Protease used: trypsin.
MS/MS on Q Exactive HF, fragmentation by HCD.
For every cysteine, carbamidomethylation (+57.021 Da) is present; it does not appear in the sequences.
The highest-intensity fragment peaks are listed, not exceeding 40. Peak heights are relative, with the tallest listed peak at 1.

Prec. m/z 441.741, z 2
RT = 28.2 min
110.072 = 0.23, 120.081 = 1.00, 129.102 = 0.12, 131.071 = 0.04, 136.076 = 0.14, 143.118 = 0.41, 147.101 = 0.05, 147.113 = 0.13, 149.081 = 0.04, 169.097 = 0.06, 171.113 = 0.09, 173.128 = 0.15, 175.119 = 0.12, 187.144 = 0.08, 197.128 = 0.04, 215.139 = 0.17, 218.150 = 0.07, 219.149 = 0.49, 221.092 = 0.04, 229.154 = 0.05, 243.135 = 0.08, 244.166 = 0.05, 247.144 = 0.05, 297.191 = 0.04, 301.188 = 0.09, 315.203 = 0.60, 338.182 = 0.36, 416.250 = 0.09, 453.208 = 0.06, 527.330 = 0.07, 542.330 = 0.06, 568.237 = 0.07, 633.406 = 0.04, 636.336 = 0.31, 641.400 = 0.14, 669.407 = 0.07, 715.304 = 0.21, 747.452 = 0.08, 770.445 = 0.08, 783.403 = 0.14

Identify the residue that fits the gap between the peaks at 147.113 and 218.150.
Difference 71.037, in line with alanine (A) (residue mass 71.037).

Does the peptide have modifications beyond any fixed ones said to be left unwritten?
No.

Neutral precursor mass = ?
881.467 Da, calculated as (m/z − 1.00728) × 2.

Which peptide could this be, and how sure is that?
VFGYTPAK
Match confidence: 0.99
Next best: none

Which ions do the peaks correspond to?
  147.113 y1 +K
  218.150 y2 +A
  315.203 y3 +P
  416.250 y4 +T
  636.336 y6 +GY
  783.403 y7 +F
  247.144 b2 +VF
  129.102 y1-H2O
  297.191 y3-H2O
  219.149 a2
  169.097 int PA
  221.092 int GY
  120.081 imm(F)
  136.076 imm(Y)

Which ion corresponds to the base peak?
That peak, m/z 120.081, is imm(F): the immonium ion of phenylalanine.

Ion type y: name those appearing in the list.
y1, y2, y3, y4, y6 and y7.